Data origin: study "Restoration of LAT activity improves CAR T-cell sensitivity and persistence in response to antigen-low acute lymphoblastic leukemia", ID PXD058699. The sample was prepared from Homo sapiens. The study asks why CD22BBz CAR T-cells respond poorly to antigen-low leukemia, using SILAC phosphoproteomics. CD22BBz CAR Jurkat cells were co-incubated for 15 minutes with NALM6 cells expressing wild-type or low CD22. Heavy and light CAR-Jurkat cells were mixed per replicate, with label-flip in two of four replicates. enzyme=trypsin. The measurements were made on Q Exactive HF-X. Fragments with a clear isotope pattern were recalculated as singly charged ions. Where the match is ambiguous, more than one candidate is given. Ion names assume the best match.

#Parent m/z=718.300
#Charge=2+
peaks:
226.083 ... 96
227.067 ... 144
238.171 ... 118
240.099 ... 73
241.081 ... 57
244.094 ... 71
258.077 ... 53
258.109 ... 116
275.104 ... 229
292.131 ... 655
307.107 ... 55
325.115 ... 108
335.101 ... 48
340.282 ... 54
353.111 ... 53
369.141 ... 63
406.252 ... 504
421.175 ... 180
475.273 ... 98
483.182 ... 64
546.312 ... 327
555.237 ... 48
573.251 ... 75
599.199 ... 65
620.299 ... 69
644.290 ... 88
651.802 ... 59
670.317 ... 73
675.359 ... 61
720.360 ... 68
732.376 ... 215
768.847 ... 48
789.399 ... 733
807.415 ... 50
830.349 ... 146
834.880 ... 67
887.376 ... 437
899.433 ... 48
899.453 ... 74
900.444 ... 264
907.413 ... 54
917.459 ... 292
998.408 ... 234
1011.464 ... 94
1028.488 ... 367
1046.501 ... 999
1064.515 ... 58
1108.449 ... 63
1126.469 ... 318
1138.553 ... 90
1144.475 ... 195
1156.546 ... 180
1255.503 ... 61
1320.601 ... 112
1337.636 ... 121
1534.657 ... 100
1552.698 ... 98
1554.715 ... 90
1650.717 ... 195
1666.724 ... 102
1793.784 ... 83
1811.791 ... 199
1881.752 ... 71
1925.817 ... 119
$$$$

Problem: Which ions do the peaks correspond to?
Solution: y_10-H3PO4 1046.501, y_8-H3PO4 789.399, b_2 292.131, y_3 406.252, y_8 887.376, y_5-H3PO4 546.312, y_10-H2O 1126.469, y_9-H3PO4 917.459, y_9-NH3 998.408, b_2-NH3 275.104, y_7-H3PO4 732.376, y_10 1144.475, b_3 421.175, y_7 830.349, QE internal 258.109, y_4-H3PO4 475.273, GGE-H2O internal 226.083, y_5 644.290, y_4 573.251, QE-H2O internal 240.099, GGE internal 244.094, y_6-H3PO4 675.359, y_11-NH3 1255.503, y_4-H2O 555.237

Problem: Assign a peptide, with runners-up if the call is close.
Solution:
1. YQEQGGEAS[Phospho]PQR[Label:13C(6)] (prob. 99%)